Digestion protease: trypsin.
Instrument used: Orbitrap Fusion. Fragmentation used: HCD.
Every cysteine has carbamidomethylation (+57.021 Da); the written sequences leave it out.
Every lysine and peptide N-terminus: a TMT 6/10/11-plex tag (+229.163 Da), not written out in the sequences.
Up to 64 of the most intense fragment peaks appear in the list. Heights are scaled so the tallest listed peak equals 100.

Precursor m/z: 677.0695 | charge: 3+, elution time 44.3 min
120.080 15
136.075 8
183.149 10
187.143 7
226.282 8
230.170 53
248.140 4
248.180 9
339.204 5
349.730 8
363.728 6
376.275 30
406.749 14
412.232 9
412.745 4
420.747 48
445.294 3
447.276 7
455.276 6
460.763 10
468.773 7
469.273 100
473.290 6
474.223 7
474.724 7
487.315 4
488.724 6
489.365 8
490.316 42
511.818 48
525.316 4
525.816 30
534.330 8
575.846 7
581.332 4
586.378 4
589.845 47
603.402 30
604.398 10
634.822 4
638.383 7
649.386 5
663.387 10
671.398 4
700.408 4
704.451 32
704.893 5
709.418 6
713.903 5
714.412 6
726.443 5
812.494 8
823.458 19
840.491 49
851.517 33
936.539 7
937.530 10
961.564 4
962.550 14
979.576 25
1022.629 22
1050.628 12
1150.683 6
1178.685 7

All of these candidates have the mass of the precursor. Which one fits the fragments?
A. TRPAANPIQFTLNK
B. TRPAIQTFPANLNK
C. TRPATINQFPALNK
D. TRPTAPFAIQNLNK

Final answer: A, TRPAANPIQFTLNK.

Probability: 0.99
Annotation: F immonium 120.080, cleaved tag 230.170, PIQ internal 339.204, b5^2+ 363.728, y1 376.275, b6-NH3^2+ 412.232, b6^2+ 420.747, b7-NH3^2+ 460.763, b7^2+ 469.273, y2-NH3 473.290, b2 487.315, y2 490.316, b8^2+ 525.816, b9-NH3^2+ 581.332, y3-NH3 586.378, b9^2+ 589.845, y3 603.402, b4-NH3 638.383, b10^2+ 663.387, parent-NH3^3+ 671.398, y4 704.451, b11-H2O^2+ 704.893, b5-NH3 709.418, b11^2+ 713.903, y11-H2O^2+ 714.412, b5 726.443, a6 812.494, b6-NH3 823.458, b6 840.491, y5 851.517, b7 937.530, y6-H2O 961.564, y6-NH3 962.550, y6 979.576, a8 1022.629, b8 1050.628, a9 1150.683, b9 1178.685